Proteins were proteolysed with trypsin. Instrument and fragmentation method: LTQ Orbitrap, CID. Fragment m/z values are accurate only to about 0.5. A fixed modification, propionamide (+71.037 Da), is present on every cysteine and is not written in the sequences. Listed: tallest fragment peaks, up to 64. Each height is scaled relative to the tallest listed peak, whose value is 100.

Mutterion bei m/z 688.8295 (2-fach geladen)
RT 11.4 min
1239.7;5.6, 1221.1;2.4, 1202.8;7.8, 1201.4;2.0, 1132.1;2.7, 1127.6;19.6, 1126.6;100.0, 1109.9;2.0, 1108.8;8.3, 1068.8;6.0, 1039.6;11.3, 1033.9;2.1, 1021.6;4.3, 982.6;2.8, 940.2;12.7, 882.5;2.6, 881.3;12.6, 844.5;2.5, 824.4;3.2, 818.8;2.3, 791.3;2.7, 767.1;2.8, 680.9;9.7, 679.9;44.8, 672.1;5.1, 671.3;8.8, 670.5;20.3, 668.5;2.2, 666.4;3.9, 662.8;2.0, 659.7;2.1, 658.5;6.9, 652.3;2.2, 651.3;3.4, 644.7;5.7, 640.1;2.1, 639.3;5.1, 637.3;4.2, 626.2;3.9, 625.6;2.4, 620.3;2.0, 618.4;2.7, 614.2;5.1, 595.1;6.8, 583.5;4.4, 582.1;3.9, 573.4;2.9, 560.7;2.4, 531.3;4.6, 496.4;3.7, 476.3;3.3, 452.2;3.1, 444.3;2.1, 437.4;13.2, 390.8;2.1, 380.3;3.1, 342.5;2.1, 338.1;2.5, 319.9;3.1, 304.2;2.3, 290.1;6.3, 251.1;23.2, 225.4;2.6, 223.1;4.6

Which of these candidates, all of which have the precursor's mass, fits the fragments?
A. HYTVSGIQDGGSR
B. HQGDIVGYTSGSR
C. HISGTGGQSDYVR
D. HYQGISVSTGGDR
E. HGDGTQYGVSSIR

Answer: C
Count of matched b and y ions: 3 for A, 4 for B, 15 for C, 4 for D and 6 for E.

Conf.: 99%
Peaks accounted for: 437.4 -> y(3) +YVR | 639.3 -> y(5) +SD | 824.4 -> y(7) +GQ | 881.3 -> y(8) +G | 982.6 -> y(9) +T | 1039.6 -> y(10) +G | 1126.6 -> y(11) +S | 1239.7 -> y(12) +I | 251.1 -> b(2) +HI | 338.1 -> b(3) +S | 496.4 -> b(5) +GT | 940.2 -> b(10) | 1202.8 -> b(12) +YV | 1021.6 -> y(10)-H2O | 223.1 -> a(2) | 679.9 -> precursor-H2O^2 | 640.1 -> y(5) 13C | 882.5 -> y(8) 13C | 1127.6 -> y(11) 13C